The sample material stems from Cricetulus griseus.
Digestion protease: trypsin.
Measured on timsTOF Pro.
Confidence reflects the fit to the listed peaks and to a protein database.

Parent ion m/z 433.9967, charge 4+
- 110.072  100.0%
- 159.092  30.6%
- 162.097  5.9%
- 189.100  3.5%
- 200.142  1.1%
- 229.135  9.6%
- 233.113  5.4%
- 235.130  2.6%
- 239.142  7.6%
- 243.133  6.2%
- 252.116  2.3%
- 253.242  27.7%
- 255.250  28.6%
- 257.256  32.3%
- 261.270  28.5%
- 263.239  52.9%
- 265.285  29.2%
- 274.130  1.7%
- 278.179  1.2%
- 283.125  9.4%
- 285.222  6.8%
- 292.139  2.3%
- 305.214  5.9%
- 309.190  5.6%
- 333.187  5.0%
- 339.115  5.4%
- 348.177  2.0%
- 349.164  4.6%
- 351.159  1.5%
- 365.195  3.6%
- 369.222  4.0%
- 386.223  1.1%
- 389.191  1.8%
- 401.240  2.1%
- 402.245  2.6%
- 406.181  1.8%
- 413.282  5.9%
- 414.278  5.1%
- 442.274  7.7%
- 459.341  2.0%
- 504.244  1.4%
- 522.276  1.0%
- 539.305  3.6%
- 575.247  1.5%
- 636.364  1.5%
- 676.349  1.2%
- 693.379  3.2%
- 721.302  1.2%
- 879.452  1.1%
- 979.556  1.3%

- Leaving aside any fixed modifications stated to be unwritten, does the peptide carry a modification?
  Yes (a TMTpro tag on the N-terminus).

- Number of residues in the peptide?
  12 residues.

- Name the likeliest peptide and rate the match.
  (+304.21)-HLAVEWGPHNIR
Conf.: 99%

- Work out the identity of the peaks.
  110.072 -> H immonium | 159.092 -> W immonium | 278.179 -> b2 2+ | 292.139 -> internal-GPH | 305.214 -> cleaved tag | 349.164 -> internal-PHN | 365.195 -> internal-HNI | 402.245 -> y3 | 406.181 -> internal-GPHN | 414.278 -> a1 | 442.274 -> b1 | 522.276 -> y4-NH3 | 539.305 -> y4 | 636.364 -> y5 | 676.349 -> y6-NH3 | 693.379 -> y6 | 879.452 -> y7

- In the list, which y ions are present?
  y3, y4, y5, y6 and y7.

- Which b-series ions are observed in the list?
  b1 and b2.

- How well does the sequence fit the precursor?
  A theoretical m/z of 433.9946 puts the error at +4.8 ppm.